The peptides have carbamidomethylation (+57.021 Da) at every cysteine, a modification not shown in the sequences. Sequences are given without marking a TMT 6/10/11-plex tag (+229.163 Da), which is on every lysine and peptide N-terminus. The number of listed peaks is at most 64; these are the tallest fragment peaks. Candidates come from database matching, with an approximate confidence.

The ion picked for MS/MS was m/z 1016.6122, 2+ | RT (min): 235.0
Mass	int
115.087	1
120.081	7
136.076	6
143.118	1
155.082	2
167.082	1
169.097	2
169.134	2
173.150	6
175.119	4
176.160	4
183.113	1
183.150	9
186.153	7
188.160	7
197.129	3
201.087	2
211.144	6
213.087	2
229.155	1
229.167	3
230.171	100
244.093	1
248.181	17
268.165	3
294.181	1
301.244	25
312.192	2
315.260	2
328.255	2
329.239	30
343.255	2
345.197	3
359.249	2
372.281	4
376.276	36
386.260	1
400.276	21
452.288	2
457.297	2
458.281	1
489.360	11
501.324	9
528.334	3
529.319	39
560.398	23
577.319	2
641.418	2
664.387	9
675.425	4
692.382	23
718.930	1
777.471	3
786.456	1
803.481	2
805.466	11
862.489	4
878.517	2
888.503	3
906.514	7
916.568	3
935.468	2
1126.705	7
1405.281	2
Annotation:
- 376.28: y1
- 489.36: y2
- 560.40: y3
- 675.43: y4
- 803.48: y5
- 916.57: y6
- 1126.71: y8
- 329.24: b1
- 400.28: b2
- 529.32: b3
- 692.38: b4
- 805.47: b5
- 906.51: b6
- 359.25: y1-NH3
- 786.46: y5-NH3
- 888.50: b6-H2O
- 301.24: a1
- 372.28: a2
- 501.32: a3
- 664.39: a4
- 777.47: a5
- 878.52: a6
- 183.15: int(PL-CO)
- 201.09: int(AE)
- 211.14: int(PL)
- 244.09: int(QD)
- 294.18: int(LTP-H2O)
- 312.19: int(LTP)
- 452.29: int(PLLQ)
- 136.08: immonium Y
- 230.17: whole tag
Proposed peptide: VAEYLTPLLQDALK
Confidence: 0.99
Chemical formula: C89[13C]8H160N18[15N]2O26; Monoisotopic mass: 2031.2022 Da; Mass error: +3.8 ppm; Intensity explained: 79%; Stretches of unproven order: P7-L8

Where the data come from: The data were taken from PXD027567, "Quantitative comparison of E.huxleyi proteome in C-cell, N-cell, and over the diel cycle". Organism: Emiliania huxleyi. The proteins underwent trypsin digestion. Mass spectrometer Q Exactive HF, fragmentation HCD.